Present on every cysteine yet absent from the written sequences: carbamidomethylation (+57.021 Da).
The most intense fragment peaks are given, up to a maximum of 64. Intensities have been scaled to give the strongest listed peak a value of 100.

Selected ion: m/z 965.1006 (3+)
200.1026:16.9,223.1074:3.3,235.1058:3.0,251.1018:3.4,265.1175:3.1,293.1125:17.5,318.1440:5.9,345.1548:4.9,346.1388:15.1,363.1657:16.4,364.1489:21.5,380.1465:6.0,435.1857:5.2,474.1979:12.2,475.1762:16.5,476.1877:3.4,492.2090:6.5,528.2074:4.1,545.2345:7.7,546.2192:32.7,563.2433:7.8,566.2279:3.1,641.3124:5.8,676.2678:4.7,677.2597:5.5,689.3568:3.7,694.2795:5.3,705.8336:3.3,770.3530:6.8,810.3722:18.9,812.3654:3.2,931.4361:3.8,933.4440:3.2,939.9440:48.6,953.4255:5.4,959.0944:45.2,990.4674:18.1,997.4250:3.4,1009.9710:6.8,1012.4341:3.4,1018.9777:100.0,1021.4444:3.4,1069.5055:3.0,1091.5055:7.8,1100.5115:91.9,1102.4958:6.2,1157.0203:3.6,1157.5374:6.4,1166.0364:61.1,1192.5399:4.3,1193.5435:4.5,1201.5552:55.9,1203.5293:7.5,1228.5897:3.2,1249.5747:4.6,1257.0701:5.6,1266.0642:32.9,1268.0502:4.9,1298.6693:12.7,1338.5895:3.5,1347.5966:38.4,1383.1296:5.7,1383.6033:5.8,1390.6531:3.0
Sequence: QAYEAMYGTPLEEELRSDTSGNFER
Conf.: confident, 99%
Close rivals: nothing close
Modifications: none | Monoisotopic mass: 2892.2872 Da | Error: -2.5 ppm | Intensity explained: 87% | Precursor neutral mass: 2892.280 Da
Marked peaks: b2 = 200.1026 | internal AY = 235.1058 | internal YE-CO = 265.1175 | internal YE = 293.1125 | b3-H2O = 345.1548 | b3-NH3 = 346.1388 | b3 = 363.1657 | internal AYE = 364.1489 | internal AYEA = 435.1857 | b4-H2O = 474.1979 | b4-NH3 = 475.1762 | b4 = 492.2090 | b5-H2O = 545.2345 | b5-NH3 = 546.2192 | b5 = 563.2433 | y11²⁺ = 641.3124 | b6-H2O = 676.2678 | b6-NH3 = 677.2597 | b6 = 694.2795 | y12²⁺ = 705.8336 | y13²⁺ = 770.3530 | y7 = 810.3722 | y16-NH3²⁺ = 931.4361 | y16²⁺ = 939.9440 | precursor-H2O³⁺ = 959.0944 | y17²⁺ = 990.4674 | y18-H2O²⁺ = 1009.9710 | y9 = 1012.4341 | y18²⁺ = 1018.9777 | y19-H2O²⁺ = 1091.5055 | y19²⁺ = 1100.5115 | y20-H2O²⁺ = 1157.0203 | y20²⁺ = 1166.0364 | y21-H2O²⁺ = 1192.5399 | y21²⁺ = 1201.5552 | y22-H2O²⁺ = 1257.0701 | y22²⁺ = 1266.0642 | y23-H2O²⁺ = 1338.5895 | y23²⁺ = 1347.5966 | y24²⁺ = 1383.1296

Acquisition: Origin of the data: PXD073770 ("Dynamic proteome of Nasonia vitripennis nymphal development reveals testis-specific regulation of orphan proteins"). Sampled organism(s): Nasonia vitripennis. Peptides were generated by digestion with trypsin. Instrument used: Q Exactive HF.